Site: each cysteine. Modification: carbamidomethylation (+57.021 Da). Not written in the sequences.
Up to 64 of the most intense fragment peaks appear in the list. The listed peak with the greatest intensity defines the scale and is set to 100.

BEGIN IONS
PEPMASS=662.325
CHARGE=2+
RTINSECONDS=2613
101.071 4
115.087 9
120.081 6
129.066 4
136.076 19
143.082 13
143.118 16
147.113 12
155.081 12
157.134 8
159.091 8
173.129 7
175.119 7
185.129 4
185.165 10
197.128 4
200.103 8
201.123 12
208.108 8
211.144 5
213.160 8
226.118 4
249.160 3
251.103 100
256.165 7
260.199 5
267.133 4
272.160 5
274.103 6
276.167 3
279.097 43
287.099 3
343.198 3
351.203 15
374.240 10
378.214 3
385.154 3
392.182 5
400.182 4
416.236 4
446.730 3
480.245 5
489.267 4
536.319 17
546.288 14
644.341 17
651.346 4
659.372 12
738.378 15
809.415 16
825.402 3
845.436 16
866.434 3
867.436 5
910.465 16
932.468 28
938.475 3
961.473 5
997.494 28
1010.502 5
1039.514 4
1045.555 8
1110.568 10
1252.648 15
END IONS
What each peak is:
147.113 y1
260.199 y2
374.240 y3
489.267 y4
546.288 y5
659.372 y6
845.436 y8
932.468 y9
1045.555 y10
279.097 b2
392.182 b3
251.103 a2
173.129 int. LS-CO
201.123 int. LS
274.103 int. SGE
287.099 int. GDN
400.182 int. LGDN
136.076 imm. Y
Peptide candidates: {"DYLSGELGDNLK": "very high"}
Intensity explained: 46%; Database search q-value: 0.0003

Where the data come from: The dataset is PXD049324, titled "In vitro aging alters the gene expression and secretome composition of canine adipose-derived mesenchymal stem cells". Organism: Canis lupus familiaris. Conditions of this sample: strain: adipose-derived mesenchymal stem cells; material: secretome (conditioned culture medium); health: healthy donor; medium: serum-free DMEM low glucose, 48 h; extract: TCA/deoxycholate protein precipitation, trypsin digest. Peptides were produced with trypsin as the protease. Instrument used: Q Exactive Plus.